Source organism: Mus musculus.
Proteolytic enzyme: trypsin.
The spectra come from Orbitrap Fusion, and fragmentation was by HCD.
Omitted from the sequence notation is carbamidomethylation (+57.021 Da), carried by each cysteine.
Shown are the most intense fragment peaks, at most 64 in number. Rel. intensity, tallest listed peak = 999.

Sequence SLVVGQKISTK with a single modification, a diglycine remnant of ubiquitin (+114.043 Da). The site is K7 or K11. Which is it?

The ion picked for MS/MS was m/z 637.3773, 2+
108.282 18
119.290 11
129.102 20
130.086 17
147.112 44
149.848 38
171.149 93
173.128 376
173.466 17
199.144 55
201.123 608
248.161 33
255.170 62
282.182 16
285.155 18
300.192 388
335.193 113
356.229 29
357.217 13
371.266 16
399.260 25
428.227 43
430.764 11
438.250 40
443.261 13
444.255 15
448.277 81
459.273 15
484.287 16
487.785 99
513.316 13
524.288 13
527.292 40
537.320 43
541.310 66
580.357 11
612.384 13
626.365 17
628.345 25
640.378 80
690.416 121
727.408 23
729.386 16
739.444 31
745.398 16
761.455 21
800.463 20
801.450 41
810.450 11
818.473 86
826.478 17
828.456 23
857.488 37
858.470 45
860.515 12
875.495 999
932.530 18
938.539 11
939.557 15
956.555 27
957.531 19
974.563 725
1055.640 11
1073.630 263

Ion evidence (y1 at 147.112, y3 at 335.193 and y4 at 448.277) fits K7, not K11. site: K7 | peptide: SLVVGQK[+114.0429]ISTK.

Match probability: 99%
Fragment assignments: 129.102 y1-H2O; 130.086 y1-NH3; 147.112 y1; 171.149 int(VV-CO); 173.128 a2; 199.144 int(VV); 201.123 b2; 248.161 y2; 282.182 b3-H2O; 285.155 int(VGQ); 300.192 b3; 335.193 y3; 356.229 int(K[+114.0429]I); 371.266 a4; 399.260 b4; 428.227 int(GQK[+114.0429]); 438.250 y7 2+; 443.261 int(K[+114.0429]IS); 448.277 y4; 484.287 int(QK[+114.0429]I); 487.785 y8 2+; 527.292 int(VGQK[+114.0429]); 537.320 y9 2+; 541.310 int(GQK[+114.0429]I); 690.416 y5; 800.463 y6-H2O; 801.450 y6-NH3; 818.473 y6; 826.478 b7; 857.488 y7-H2O; 858.470 y7-NH3; 875.495 y7; 939.557 b8; 956.555 y8-H2O; 957.531 y8-NH3; 974.563 y8; 1073.630 y9